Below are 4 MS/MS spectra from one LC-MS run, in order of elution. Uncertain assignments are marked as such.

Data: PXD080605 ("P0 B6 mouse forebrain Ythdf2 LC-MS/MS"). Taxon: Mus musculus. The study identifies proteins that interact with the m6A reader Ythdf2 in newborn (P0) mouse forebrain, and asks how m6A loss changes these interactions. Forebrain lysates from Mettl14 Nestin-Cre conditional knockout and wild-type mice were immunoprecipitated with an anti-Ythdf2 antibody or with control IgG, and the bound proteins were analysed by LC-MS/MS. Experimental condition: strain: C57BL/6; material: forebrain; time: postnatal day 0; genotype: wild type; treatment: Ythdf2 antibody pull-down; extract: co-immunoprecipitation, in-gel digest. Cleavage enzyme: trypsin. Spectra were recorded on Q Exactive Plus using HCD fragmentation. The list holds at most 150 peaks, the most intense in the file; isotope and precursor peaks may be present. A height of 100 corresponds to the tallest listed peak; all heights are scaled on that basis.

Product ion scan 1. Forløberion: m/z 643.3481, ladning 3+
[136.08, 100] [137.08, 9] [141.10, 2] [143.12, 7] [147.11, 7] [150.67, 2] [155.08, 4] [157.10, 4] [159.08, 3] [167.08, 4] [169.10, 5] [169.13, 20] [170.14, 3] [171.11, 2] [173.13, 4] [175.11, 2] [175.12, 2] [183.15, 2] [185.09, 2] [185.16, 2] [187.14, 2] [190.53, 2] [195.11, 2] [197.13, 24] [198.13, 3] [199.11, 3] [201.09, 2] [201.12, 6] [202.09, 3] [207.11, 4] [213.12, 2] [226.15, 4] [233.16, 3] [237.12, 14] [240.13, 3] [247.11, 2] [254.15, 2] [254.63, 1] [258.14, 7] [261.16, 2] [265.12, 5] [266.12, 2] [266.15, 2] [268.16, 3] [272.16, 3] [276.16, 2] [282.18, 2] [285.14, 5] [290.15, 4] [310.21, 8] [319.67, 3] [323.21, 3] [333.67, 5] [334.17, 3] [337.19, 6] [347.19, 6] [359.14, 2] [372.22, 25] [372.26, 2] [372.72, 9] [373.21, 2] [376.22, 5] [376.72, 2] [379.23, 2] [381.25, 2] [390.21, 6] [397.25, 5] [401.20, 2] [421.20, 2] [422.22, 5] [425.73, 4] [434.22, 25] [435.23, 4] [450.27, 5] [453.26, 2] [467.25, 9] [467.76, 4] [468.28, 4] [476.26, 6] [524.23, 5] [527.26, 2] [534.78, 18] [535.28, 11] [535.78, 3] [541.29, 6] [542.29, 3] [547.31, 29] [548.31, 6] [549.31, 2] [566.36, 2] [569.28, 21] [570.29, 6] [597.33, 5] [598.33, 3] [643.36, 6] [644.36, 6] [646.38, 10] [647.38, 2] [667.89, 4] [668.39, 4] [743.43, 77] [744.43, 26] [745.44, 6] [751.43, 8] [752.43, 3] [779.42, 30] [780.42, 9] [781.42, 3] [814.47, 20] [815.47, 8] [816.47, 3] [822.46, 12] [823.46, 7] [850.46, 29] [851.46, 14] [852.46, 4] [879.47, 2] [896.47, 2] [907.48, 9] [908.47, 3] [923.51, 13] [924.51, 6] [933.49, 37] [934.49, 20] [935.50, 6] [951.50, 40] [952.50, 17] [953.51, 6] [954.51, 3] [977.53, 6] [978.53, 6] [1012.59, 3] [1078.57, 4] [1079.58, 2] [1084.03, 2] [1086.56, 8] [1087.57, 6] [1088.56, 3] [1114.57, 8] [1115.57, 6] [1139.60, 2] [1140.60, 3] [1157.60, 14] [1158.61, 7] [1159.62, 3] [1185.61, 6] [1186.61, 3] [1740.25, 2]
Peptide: none found

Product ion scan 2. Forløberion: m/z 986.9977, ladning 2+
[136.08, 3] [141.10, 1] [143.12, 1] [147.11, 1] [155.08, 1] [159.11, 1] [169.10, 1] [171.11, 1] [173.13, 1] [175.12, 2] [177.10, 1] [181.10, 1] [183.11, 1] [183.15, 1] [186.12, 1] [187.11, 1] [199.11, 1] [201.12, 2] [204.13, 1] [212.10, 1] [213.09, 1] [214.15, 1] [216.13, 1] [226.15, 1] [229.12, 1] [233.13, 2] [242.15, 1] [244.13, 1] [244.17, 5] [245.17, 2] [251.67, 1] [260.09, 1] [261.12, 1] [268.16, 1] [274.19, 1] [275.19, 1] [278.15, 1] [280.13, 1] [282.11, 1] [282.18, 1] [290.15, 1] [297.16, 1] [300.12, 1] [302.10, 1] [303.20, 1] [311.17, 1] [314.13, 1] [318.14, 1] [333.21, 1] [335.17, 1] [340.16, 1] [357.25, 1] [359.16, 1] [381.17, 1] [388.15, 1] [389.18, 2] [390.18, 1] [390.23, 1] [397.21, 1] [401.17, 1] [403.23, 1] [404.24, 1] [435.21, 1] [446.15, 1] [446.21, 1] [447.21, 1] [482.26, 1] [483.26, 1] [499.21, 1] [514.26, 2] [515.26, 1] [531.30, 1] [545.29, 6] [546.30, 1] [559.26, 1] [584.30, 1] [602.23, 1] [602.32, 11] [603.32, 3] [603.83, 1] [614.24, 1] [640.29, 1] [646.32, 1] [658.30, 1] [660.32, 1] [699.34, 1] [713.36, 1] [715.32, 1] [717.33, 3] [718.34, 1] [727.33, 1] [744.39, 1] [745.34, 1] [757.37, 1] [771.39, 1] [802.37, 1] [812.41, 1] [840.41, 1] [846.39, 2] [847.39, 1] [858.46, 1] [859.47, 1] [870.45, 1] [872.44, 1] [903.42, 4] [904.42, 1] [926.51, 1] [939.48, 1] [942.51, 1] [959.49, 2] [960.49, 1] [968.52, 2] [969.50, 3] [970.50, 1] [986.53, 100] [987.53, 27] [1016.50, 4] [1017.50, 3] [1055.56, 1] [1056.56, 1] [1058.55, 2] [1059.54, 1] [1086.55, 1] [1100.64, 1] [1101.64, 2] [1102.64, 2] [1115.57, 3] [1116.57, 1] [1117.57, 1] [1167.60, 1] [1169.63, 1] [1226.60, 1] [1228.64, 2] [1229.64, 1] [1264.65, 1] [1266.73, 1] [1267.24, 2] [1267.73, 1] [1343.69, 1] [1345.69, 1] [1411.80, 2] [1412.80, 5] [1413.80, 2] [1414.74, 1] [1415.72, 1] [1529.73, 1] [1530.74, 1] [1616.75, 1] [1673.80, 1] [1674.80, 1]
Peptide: ISVGSDADLVIWDPDSVK[Carbamidomethyl], about even, 40% or ISVGSDADLVIWDPD[Carbamidomethyl]SVK, less likely, 30% or other, less likely, 30%
The doubt is over which residue is modified.
Matched peaks for the first candidate:
| m/z | ion |
|---|---|
| 173.13 | a2 |
| 183.11 | b2-H2O |
| 186.12 | y1-H2O |
| 187.11 | y1-NH3 |
| 201.12 | b2 |
| 204.13 | y1 |
| 244.13 | int SVG |
| 260.09 | int GSD |
| 282.11 | int PDS-H2O |
| 282.18 | b3-H2O |
| 300.12 | int PDS |
| 302.10 | int DAD |
| 303.20 | y2 |
| 359.16 | int VGSD |
| 390.23 | y3 |
| 559.26 | b6 |
| 584.30 | y5-H2O |
| 602.32 | y5 |
| 603.32 | y5+i |
| 699.34 | y6-H2O |
| 717.33 | y6 |
| 718.34 | y6+i |
| 727.33 | b8-H2O |
| 745.34 | b8 |
| 840.41 | b9-H2O |
| 903.42 | y7 |
| 904.42 | y7+i |
| 939.48 | b10-H2O |
| 1016.50 | y8 |
| 1017.50 | y8+i |
| 1115.57 | y9 |
| 1116.57 | y9+i |
| 1117.57 | y9+2i |
| 1228.64 | y10 |
| 1229.64 | y10+i |
| 1343.69 | y11 |
| 1414.74 | y12 |
| 1529.73 | y13 |
| 1616.75 | y14 |
| 1673.80 | y15 |
| 1674.80 | y15+i |

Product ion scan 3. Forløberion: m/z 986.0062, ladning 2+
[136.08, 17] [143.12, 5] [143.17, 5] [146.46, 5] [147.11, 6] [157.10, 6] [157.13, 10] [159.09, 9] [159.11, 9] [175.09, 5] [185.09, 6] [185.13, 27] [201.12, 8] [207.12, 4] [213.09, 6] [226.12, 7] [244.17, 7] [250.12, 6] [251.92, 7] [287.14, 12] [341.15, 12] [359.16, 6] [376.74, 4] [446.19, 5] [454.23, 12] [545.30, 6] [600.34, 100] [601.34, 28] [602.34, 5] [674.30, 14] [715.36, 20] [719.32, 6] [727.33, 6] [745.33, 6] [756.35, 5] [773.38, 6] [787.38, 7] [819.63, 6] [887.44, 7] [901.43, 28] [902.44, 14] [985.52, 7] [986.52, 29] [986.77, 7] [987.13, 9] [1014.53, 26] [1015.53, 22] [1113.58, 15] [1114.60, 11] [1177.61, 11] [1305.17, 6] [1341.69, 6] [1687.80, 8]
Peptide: IAVGSDSDLVIWDPD[Carbamidomethyl]ALK, more likely than not, 70% or other, less likely, 30%
Matched peaks:
| m/z | ion |
|---|---|
| 147.11 | y1 |
| 157.10 | int VG |
| 157.13 | a2 |
| 159.09 | imm. W |
| 185.09 | int DP-CO |
| 185.13 | b2 |
| 213.09 | int DP |
| 341.15 | int PD[Carbamidomethyl]A |
| 359.16 | int VGSD |
| 454.23 | int PD[Carbamidomethyl]AL |
| 600.34 | y5 |
| 601.34 | y5+i |
| 602.34 | y5+2i |
| 715.36 | y6 |
| 727.33 | b8-H2O |
| 745.33 | b8 |
| 901.43 | y7 |
| 902.44 | y7+i |
| 1014.53 | y8 |
| 1015.53 | y8+i |
| 1113.58 | y9 |
| 1341.69 | y11 |
| 1687.80 | y15 |

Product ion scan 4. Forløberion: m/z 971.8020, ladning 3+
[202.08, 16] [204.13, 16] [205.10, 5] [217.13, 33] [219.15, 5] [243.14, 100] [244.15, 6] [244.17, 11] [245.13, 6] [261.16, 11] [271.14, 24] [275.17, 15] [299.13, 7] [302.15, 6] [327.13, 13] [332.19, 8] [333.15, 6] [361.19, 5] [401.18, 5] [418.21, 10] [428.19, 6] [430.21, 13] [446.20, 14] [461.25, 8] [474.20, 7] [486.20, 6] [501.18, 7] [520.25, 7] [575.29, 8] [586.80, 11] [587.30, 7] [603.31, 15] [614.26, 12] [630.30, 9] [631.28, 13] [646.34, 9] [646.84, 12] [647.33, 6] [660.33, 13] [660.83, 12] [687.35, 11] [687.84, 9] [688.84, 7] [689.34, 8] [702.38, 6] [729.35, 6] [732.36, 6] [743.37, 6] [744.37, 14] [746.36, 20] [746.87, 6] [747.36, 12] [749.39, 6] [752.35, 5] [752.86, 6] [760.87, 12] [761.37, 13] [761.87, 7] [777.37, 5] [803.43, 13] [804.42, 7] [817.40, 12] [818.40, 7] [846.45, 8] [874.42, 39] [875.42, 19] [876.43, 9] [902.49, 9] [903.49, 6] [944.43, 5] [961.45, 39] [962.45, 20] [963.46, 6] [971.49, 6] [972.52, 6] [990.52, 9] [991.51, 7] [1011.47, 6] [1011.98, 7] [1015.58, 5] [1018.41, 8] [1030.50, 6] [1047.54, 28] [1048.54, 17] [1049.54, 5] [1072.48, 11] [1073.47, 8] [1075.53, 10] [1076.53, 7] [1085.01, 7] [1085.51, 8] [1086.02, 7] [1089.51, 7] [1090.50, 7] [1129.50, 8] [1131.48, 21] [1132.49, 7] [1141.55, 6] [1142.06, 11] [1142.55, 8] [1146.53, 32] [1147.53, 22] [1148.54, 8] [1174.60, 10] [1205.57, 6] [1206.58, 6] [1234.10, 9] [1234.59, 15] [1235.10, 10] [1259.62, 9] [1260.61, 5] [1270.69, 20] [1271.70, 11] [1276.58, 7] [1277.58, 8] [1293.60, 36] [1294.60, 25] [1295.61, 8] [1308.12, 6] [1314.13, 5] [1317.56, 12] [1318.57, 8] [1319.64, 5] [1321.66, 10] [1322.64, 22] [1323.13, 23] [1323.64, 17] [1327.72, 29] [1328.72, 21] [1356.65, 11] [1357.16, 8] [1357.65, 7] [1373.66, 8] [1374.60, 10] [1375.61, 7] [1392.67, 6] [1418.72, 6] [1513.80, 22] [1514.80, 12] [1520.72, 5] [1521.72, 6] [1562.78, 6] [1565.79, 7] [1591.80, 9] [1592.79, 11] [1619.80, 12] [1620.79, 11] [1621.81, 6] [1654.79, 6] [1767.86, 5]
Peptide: [Carbamidomethyl]-GTSDVLLQAETLAEEHSELSQQVDEK, less likely, 20% or GTSD[Carbamidomethyl]VLLQAETLAEEHSELSQQVDEK, less likely, 10% or other, more likely than not, 70%
The doubt is over which residue is modified.
Matched peaks for the first candidate:
| m/z | ion |
|---|---|
| 630.30 | b6 |
| 729.35 | y6-NH3 |
| 746.36 | y6 |
| 747.36 | y6+i |
| 876.43 | b16^2 |
| 1075.53 | y9 |
| 1076.53 | y9+i |
| 1319.64 | b24^2 |